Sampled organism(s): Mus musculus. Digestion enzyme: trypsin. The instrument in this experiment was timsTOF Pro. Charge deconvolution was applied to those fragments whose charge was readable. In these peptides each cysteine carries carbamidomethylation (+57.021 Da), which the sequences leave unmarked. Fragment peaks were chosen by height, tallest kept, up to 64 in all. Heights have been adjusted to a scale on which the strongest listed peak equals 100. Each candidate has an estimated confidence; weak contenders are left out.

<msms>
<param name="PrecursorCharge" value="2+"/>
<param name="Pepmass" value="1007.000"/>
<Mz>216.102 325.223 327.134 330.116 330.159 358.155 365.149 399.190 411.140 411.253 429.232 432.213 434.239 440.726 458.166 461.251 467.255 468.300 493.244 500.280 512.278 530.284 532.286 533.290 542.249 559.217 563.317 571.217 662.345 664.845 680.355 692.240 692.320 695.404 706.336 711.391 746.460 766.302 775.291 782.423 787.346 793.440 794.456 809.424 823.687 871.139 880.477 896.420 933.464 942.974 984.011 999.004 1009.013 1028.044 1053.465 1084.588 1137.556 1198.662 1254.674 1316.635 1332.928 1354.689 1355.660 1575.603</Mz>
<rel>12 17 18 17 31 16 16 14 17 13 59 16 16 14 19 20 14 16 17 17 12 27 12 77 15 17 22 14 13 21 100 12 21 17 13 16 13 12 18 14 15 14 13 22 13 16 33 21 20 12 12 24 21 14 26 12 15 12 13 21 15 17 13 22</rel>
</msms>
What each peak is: 533.290 y5+ | 680.355 y6+ +F | 793.440 y7+ +I | 880.477 y8+ +S | 1354.689 y12+ | 330.159 b3+ +SEL | 429.232 b4+ +V | 530.284 b5+ +T | 662.345 y6-H2O+ | 512.278 b5-H2O+
Hits:
  SELVTESQMQSIFTDIGK 90%
Mods: none; Molecular formula: C86H141N21O32S; Intensity explained: 30%; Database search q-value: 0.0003